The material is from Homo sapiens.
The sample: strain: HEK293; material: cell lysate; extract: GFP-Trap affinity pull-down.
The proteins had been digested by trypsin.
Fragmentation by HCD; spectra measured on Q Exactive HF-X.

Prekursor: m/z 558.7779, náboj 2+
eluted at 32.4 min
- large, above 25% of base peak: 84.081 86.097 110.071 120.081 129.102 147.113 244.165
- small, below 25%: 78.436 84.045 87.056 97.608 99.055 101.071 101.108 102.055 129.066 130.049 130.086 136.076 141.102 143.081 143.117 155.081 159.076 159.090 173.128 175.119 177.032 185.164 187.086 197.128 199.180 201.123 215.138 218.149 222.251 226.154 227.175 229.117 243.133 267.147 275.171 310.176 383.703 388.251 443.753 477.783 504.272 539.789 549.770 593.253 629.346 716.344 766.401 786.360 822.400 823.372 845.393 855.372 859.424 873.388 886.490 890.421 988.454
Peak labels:
mz,ion
147.113,y1
244.165,y2
786.360,b6
873.388,b7
129.102,y1-H2O
130.086,y1-NH3
226.154,y2-H2O
855.372,b7-H2O
267.147,a2
845.393,a7
549.770,precursor-H2O 2+
84.081,imm(K-NH3)
101.108,imm(K)
120.081,imm(F)
136.076,imm(Y)
Putative peptide: FFDRGYSPK
Match confidence: 0.95
Chemical formula: C53H73N13O14; Precursor mass error: +1.1 ppm; Explained intensity: 41%; Source protein: Schlafen family member 11 (SLFN11, Q7Z7L1)